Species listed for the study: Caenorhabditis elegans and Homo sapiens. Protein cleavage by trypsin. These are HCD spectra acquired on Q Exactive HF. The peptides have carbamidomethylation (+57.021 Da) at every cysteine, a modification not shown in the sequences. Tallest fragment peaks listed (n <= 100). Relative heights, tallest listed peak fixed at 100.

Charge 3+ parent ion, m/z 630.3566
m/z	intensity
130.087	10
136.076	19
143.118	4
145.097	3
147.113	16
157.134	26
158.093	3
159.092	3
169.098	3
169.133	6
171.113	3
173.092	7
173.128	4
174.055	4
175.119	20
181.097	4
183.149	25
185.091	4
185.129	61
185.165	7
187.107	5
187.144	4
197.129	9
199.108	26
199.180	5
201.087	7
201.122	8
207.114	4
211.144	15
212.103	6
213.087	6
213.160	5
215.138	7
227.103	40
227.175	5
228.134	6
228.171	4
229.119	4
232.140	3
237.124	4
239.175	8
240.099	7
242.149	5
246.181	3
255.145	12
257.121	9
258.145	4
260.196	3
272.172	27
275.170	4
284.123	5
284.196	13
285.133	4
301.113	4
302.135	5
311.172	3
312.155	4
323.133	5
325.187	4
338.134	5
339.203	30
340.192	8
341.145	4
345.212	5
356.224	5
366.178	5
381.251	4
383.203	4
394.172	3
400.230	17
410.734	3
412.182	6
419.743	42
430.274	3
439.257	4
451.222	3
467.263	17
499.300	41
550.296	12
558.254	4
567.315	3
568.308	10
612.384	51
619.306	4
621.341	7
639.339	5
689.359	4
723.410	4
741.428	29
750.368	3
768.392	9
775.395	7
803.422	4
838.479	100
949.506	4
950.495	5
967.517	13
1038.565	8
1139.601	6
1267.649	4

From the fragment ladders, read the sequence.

Precursor record: m/z 630.3566 | charge 3+ | neutral mass 1888.048 Da.

y series from the C-terminal end, starting value H2O + H+ (19.018):
y1 175.119: +156.101 = R
y2 272.172: +97.053 = P
y3 400.230: +128.058 = Q
y4 499.300: +99.070 = V
y5 612.384: +113.084 = L/I
y6 741.428: +129.044 = E
y7 838.479: +97.051 = P
y8 967.517: +129.038 = E
y9 1038.565: +71.048 = A
y10 1139.601: +101.036 = T
y11 1267.649: +128.048 = Q
Final y -> MH+: 621.41 = an unresolved gap

We read the b series from the N-terminus, starting from a proton (1.007):
b2 185.129: +184.122 = a mass that would fit A + L/I
b3 284.196: +99.067 = V
b4 381.251: +97.055 = P

From b 381.251, y 1267.649 and the neutral mass: 241.16 = a mass that would fit K + L/I, or L/I + Q

These singly charged ions give only part of the sequence: [184.122 Da]VP[241.16 Da]QTAEPELVQPR. Leu and Ile weigh the same, so both are written L.

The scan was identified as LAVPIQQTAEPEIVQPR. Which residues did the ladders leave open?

LA accounts for the 184.122 gap (calc. 184.121).
IQ accounts for the 241.16 gap (calc. 241.143).
Peptide mass: 1888.042 Da (calculated).

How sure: 99%
Explained peaks: 175.119 y1 | 272.172 y2 | 400.230 y3 | 499.300 y4 | 612.384 y5 | 741.428 y6 | 838.479 y7 | 419.743 y7(2+) | 967.517 y8 | 1038.565 y9 | 1139.601 y10 | 1267.649 y11 | 185.129 b2 | 284.196 b3 | 381.251 b4 | 158.093 y1-NH3 | 255.145 y2-NH3 | 383.203 y3-NH3 | 723.410 y6-H2O | 410.734 y7-H2O(2+) | 949.506 y8-H2O | 950.495 y8-NH3 | 689.359 y12-H2O(2+) | 157.134 a2 | 143.118 internal-AV-CO | 145.097 internal-TA-CO | 169.133 internal-VP-CO | 171.113 internal-AV | 173.092 internal-TA | 183.149 internal-PI-CO | 185.165 internal-IV-CO | 197.129 internal-VP | 199.108 internal-EP-CO | 201.087 internal-AE | 211.144 internal-PI | 213.160 internal-IV | 227.103 internal-EP | 228.134 internal-VQ | 242.149 internal-IQ | 284.123 internal-TAE-H2O | 302.135 internal-TAE | 325.187 internal-VQP | 339.203 internal-PIQ | 439.257 internal-PEIV | 467.263 internal-PIQQ | 567.315 internal-PEIVQ | 568.308 internal-PIQQT